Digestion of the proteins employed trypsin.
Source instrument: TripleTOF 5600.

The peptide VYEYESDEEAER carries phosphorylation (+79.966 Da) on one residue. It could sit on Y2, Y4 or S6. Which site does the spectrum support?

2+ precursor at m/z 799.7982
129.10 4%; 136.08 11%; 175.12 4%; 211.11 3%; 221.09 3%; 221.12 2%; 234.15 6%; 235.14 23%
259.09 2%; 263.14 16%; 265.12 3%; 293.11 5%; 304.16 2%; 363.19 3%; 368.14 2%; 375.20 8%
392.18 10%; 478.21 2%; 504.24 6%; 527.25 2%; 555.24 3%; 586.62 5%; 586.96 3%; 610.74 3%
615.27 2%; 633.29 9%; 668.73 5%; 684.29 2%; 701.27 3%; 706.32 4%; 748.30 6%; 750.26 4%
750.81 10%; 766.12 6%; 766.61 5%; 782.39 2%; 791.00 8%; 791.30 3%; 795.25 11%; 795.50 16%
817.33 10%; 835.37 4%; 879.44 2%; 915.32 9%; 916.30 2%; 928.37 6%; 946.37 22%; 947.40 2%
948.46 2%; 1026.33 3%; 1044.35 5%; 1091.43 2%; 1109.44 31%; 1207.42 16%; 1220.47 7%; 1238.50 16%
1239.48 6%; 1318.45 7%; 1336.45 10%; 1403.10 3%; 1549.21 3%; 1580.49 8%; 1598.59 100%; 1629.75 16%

Placement on S6 fits b4 at 555.24, y7 at 915.32 and y8 at 1044.35; placement on Y4 does not. Compatible with b2 at 263.14, b3 at 392.18 and y9 at 1207.42: S6. Not compatible: Y2. VYEYES[+79.9663]DEEAER, with S6 as the site.

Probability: 0.99
Peak labels: 1598.59 precursor, 1109.44 y9-H3PO4, 235.14 a2, 946.37 y8-H3PO4, 1238.50 y10-H3PO4, 1207.42 y9, 263.14 b2, 136.08 imm. Y, 817.33 y7-H3PO4, 392.18 b3, 1336.45 y10, 750.81 precursor-H3PO4++, 633.29 y5, 915.32 y7, 375.20 y3, 1318.45 y10-H2O, 748.30 y6, 504.24 y4, 668.73 y10++, 293.11 YE internal, 1044.35 y8, 175.12 y1, 750.26 y11++, 555.24 b4, 1026.33 y8-H2O, 265.12 YE-CO internal, 701.27 y11-H3PO4++, 304.16 y2, 527.25 a4, 684.29 b5, 259.09 EE internal, 615.27 y5-H2O